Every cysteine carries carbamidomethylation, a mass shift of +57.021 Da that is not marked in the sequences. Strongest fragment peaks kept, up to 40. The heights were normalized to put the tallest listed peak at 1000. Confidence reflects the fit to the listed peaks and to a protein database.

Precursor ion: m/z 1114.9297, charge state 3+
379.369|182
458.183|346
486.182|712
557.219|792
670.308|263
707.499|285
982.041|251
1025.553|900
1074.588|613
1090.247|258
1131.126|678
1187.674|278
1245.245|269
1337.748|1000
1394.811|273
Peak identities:
| m/z | ion |
|---|---|
| 1074.59 | y21 2+ |
| 1131.13 | y22 2+ |
| 1187.67 | y23 2+ |
| 486.18 | b4 |
| 557.22 | b5 |
| 670.31 | b6 |
Putative IDs:
* [Gln->pyro-Glu]-QMGWALADLLLVSGVATATTLAWHRVSPPAAR | 0.60
Neutral mass: 3341.767 Da

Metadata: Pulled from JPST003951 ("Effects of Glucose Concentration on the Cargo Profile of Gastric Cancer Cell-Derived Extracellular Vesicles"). Organism: Mus musculus. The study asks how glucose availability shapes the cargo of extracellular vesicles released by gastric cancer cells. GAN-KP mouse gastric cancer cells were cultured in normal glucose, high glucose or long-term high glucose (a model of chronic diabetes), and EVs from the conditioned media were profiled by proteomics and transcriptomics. The sample: strain: GAN-KP gastric cancer cells; material: extracellular vesicles from conditioned medium. Enzyme used for proteolysis: trypsin. Analysis was carried out on Q Exactive.